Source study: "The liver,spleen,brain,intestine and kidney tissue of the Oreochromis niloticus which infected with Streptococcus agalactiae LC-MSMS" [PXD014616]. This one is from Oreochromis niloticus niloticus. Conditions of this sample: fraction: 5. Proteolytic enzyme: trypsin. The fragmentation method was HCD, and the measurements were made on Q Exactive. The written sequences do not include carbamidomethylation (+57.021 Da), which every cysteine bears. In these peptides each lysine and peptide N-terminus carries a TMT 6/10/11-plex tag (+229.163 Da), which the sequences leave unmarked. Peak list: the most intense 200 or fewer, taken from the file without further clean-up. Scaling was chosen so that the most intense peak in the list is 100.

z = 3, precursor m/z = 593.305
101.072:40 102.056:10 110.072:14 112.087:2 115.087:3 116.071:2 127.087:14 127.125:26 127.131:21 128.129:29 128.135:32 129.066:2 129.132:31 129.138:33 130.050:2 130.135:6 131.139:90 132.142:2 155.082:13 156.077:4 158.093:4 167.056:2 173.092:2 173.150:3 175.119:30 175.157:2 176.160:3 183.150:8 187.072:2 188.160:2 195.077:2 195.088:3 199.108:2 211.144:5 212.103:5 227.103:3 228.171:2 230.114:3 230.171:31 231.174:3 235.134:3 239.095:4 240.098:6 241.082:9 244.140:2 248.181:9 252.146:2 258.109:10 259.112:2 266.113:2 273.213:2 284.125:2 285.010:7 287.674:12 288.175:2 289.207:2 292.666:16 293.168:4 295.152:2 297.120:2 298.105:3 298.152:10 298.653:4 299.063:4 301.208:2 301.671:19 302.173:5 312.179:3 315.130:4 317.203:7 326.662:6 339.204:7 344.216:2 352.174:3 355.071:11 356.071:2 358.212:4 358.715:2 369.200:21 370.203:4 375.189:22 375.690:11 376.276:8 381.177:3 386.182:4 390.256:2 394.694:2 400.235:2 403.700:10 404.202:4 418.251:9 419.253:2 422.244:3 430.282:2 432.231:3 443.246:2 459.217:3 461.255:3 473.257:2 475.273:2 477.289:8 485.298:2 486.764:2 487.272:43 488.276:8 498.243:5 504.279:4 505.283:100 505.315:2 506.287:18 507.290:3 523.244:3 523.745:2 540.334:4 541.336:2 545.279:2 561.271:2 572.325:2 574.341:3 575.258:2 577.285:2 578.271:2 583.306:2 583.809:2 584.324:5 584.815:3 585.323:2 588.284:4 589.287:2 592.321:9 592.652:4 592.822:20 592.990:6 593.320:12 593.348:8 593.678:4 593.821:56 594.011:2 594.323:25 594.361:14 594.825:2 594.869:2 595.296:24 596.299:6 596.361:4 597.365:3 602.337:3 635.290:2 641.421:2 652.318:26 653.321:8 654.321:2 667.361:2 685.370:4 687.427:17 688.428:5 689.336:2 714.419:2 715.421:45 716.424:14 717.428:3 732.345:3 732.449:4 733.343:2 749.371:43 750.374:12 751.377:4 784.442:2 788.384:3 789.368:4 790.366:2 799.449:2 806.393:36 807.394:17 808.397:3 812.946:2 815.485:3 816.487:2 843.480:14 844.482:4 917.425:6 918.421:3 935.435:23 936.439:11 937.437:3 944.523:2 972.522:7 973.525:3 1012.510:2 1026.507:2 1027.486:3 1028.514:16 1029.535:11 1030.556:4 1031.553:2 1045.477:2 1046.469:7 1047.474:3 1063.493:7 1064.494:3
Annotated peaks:
175.119 y_1 +R
312.179 y_2 +H
369.200 y_3 +G
498.243 y_4 +E
595.296 y_5 +P
298.152 y_5++
652.318 y_6 +G
326.662 y_6++
749.371 y_7 +P
375.189 y_7++
806.393 y_8 +G
403.700 y_8++
935.435 y_9 +E
1063.493 y_10 +Q
317.203 b_1 +S
418.251 b_2 +T
505.283 b_3 +S
602.337 b_4 +P
715.421 b_5 +L
843.480 b_6 +Q
972.522 b_7 +E
1029.535 b_8 +G
158.093 y_1-NH3
295.152 y_2-NH3
352.174 y_3-NH3
577.285 y_5-H2O
578.271 y_5-NH3
635.290 y_6-NH3
732.345 y_7-NH3
788.384 y_8-H2O
789.368 y_8-NH3
394.694 y_8-H2O++
917.425 y_9-H2O
459.217 y_9-H2O++
1045.477 y_10-H2O
1046.469 y_10-NH3
523.244 y_10-H2O++
487.272 b_3-H2O
584.324 b_4-H2O
1012.510 b_8-NH3
289.207 a_1
390.256 a_2
477.289 a_3
574.341 a_4
687.427 a_5
815.485 a_6
944.523 a_7
127.087 internal-GP-CO
155.082 internal-GP
183.150 internal-PL-CO
187.072 internal-EG
195.088 internal-GH
199.108 internal-PE-CO
211.144 internal-PL
212.103 internal-GPG
227.103 internal-PE
230.114 internal-QE-CO
240.098 internal-QE-H2O
258.109 internal-QE
266.113 internal-EGP-H2O
284.125 internal-EGP
297.120 internal-QEG-H2O
315.130 internal-QEG
339.204 internal-PLQ
381.177 internal-PGPE
575.258 internal-PGPEGH
101.072 imm. Q
102.056 imm. E
110.072 imm. H
112.087 imm. R-NH3
230.171 tag ion
127.125 reporter
127.131 reporter
128.129 reporter
128.135 reporter
129.132 reporter
129.138 reporter
130.135 reporter
131.139 reporter
132.142 reporter 13C
231.174 tag ion 13C
259.112 internal-QE 13C
298.653 y_5++ 13C
370.203 y_3 13C
375.690 y_7++ 13C
404.202 y_8++ 13C
419.253 b_2 13C
488.276 b_3-H2O 13C
506.287 b_3 13C
507.290 b_3 13C2
523.745 y_10-H2O++ 13C
585.323 b_4-H2O 13C
596.299 y_5 13C
653.321 y_6 13C
654.321 y_6 13C2
688.428 a_5 13C
716.424 b_5 13C
717.428 b_5 13C2
733.343 y_7-NH3 13C
750.374 y_7 13C
751.377 y_7 13C2
790.366 y_8-NH3 13C
807.394 y_8 13C
808.397 y_8 13C2
816.487 a_6 13C
844.482 b_6 13C
918.421 y_9-H2O 13C
936.439 y_9 13C
937.437 y_9 13C2
973.525 b_7 13C
1047.474 y_10-NH3 13C
1064.494 y_10 13C
Proposed peptides:
#1 STSPLQEGPGPEGHR, 99%
Mods: only the fixed ones
Calculated mass: 1776.8958 Da
Share of listed intensity explained: 74%
From protein: Coronin (CORO7, I3JCE2)
Species: Oreochromis niloticus
Precursor neutral mass: 1776.893 Da
Stretches of unproven order: none